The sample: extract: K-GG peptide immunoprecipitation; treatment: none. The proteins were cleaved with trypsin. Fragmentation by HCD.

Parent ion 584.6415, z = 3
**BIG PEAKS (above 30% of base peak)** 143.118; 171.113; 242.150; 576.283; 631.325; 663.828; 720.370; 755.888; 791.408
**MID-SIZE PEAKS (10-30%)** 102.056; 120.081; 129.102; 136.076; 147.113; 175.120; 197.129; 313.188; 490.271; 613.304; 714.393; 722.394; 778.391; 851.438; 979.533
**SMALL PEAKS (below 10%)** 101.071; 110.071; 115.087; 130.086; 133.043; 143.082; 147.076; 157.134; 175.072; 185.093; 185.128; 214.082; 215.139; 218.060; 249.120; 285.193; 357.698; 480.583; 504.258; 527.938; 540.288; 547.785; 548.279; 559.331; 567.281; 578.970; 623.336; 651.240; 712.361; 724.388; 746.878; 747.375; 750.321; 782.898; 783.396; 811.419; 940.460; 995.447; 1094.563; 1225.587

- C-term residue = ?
  Residue: arginine (R).

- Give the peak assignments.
  175.120 y(1) +R | 559.331 y(4) +QQK | 722.394 y(5) +Y | 851.438 y(6) +E | 979.533 y(7) +K | 490.271 y(7)++ | 1094.563 y(8) +D | 547.785 y(8)++ | 613.304 y(9)++ +M | 663.828 y(10)++ +T | 720.370 y(11)++ +I | 755.888 y(12)++ +A | 504.258 y(12)+++ | 791.408 y(13)++ +A | 527.938 y(13)+++ | 171.113 b(2) +GL | 242.150 b(3) +A | 313.188 b(4) +A | 746.878 y(12)-H2O++ | 747.375 y(12)-NH3++ | 782.898 y(13)-NH3++ | 143.118 a(2) | 285.193 a(4) | 578.970 parent-NH3+++ | 115.087 int AA-CO | 143.082 int AA | 157.134 int LA-CO | 185.128 int LA | 197.129 int IT-H2O | 215.139 int IT | 101.071 Q immonium | 102.056 E immonium | 136.076 Y immonium | 783.396 y(13)-NH3++ M+1

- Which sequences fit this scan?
  GLAAITMDKEYQQKR (99%)